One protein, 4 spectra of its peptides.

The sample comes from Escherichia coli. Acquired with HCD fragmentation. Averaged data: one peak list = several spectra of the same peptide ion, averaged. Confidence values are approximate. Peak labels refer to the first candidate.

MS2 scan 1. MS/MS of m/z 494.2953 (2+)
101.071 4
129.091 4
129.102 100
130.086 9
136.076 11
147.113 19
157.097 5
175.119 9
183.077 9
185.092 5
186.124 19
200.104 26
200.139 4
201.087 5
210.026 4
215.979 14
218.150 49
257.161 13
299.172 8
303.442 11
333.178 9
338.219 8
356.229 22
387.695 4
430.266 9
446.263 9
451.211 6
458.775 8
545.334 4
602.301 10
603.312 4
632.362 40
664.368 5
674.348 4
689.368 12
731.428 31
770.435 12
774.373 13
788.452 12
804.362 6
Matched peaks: y1 = 147.113 | y2 = 218.150 | y3 = 333.178 | y4 = 446.263 | y5 = 545.334 | y6 = 632.362 | y7 = 731.428 | y8^2+ = 430.266 | y9^2+ = 458.775 | b3 = 257.161 | b4 = 356.229 | b8 = 770.435 | y1-18 = 129.102 | y1-17 = 130.086 | y2-18 = 200.139 | b4-18 = 338.219 | a2 = 101.071 | internal-GK = 186.124
Shortlist:
1. AGKVSVIDAK (prob. 0.99)

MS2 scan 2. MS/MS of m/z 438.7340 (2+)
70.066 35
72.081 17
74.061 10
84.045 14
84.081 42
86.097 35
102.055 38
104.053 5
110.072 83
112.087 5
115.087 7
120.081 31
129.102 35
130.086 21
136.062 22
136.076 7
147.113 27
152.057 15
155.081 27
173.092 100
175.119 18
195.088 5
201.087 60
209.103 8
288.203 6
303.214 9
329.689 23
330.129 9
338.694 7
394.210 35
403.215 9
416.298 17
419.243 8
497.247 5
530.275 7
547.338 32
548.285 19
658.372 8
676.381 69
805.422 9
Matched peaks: y1 = 147.113 | y2 = 303.214 | y3 = 416.298 | y4 = 547.338 | y5 = 676.381 | y5^2+ = 338.694 | y6 = 805.422 | y6^2+ = 403.215 | b2 = 201.087 | b3 = 330.129 | y1-18 = 129.102 | y1-17 = 130.086 | y5-18 = 658.372 | y5-18^2+ = 329.689 | y6-18^2+ = 394.210 | a2 = 173.092 | internal-EMLR = 530.275 | E-18 immonium = 84.045 | K-17 immonium = 84.081 | L/I immonium = 86.097 | E immonium = 102.055 | M immonium = 104.053 | R-17 immonium = 112.087
Shortlist:
1. AEEMLRK (prob. 0.99)

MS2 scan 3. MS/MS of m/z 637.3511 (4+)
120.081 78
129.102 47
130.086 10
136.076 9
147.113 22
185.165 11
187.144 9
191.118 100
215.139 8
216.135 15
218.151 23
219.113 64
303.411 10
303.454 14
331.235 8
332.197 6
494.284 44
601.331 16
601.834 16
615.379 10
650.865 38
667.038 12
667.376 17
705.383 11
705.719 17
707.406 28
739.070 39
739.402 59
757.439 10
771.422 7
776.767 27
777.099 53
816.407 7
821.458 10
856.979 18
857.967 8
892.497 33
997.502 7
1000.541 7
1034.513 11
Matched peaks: y1 = 147.113 | y2 = 218.151 | y3 = 331.235 | y6 = 615.379 | y9^2+ = 494.284 | y11^2+ = 601.331 | y12^2+ = 650.865 | y13^2+ = 707.406 | y15^2+ = 821.458 | y16^2+ = 856.979 | y17^2+ = 892.497 | y19^3+ = 667.038 | y20^3+ = 705.383 | y21^3+ = 739.070 | y22^3+ = 776.767 | b2 = 219.113 | b3 = 332.197 | b10 = 1034.513 | b21^3+ = 739.402 | b22^3+ = 777.099 | y1-18 = 129.102 | y1-17 = 130.086 | b15-18^2+ = 771.422 | a2 = 191.118 | internal-IT-28 = 187.144 | internal-IT = 215.139 | internal-SK = 216.135 | F immonium = 120.081 | y11^2+ isotope = 601.834 | y19^3+ isotope = 667.376 | y20^3+ isotope = 705.719
Shortlist:
1. AFITDSKAAEVLVVDTRN[Deamidated]GNILAK (prob. 0.90)
2. AFITDSKAAEVLVVDTRNGN[Deamidated]ILAK (prob. 0.05)

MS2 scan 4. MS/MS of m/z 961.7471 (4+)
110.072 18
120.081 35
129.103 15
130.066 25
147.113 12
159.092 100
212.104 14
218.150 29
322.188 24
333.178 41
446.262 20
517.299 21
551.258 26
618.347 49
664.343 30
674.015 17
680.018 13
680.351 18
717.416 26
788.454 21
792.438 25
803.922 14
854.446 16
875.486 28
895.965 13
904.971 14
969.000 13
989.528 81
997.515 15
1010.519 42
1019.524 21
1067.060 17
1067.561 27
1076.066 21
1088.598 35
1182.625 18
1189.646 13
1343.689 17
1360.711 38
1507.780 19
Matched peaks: y1 = 147.113 | y2 = 218.150 | y3 = 333.178 | y4 = 446.262 | y5 = 517.299 | y6 = 618.347 | y7 = 717.416 | y8 = 788.454 | y9 = 875.486 | y10 = 989.528 | y11 = 1088.598 | y12 = 1189.646 | y14 = 1360.711 | y15 = 1507.780 | b3 = 322.188 | b5 = 551.258 | b6 = 664.343 | b7 = 792.438 | b15^2+ = 803.922 | b16^2+ = 854.446 | b17^2+ = 904.971 | b18^2+ = 969.000 | b19^2+ = 1019.524 | b19^3+ = 680.018 | b20^2+ = 1076.066 | y1-18 = 129.103 | y14-17 = 1343.689 | b17-18^2+ = 895.965 | b19-18^2+ = 1010.519 | b20-18^2+ = 1067.060 | b20-17^2+ = 1067.561 | H immonium = 110.072 | F immonium = 120.081 | W immonium = 159.092 | b19^3+ isotope = 680.351
Shortlist:
1. AIHNDLKPFGATINNTTQTLWFGNTVNSAVTAIDAK (prob. 0.99)

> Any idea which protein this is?
Uncharacterized protein YncE (yncE, P76116).

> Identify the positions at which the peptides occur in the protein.
AEEMLRK (31-37), AIHNDLKPFGATINNTTQTLWFGNTVNSAVTAIDAK (84-119), AFITDSKAAEVLVVDTRNGNILAK (245-268), AGKVSVIDAK (293-302).

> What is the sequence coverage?
Of the 353 residues in the protein, the peptides cover 77, or 22%.